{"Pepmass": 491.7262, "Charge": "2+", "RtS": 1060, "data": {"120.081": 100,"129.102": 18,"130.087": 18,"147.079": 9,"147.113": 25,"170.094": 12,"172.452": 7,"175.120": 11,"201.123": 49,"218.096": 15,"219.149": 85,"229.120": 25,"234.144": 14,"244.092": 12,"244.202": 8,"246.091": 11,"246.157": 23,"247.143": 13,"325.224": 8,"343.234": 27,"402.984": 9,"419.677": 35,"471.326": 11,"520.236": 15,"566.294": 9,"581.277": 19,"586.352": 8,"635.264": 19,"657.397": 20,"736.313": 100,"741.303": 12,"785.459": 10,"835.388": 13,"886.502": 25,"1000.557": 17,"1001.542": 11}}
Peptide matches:
  FVTDNGDSK (99%)
PTMs: none
Chemical formula: C41H63N11O17
Calculated monoisotopic mass: 981.4403 Da
Precursor mass error: -2.5 ppm
Explained intensity: 57%
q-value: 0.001
Protein: Catalase B (catB, Q877A8)
Organism: Aspergillus oryzae
Order not fixed by the main ion series: N5-D7
Ion assignments: 120.081 Imm-F | 736.313 y7 | 219.149 a2 | 201.123 internal VT | 147.113 y1 | 635.264 y6 | 129.102 y1-H2O | 130.087 y1-NH3 | 520.236 y5 | 234.144 y2 | 835.388 y8 | 247.143 b2

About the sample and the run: The study covers Lathyrus oleraceus and Aspergillus oryzae RIB40. Sample conditions: material: aqueous extract of colonized pea; time: 7 days; medium: whole yellow pea (solid-state fermentation). Protease used: trypsin. Instrument used: Orbitrap Exploris 480.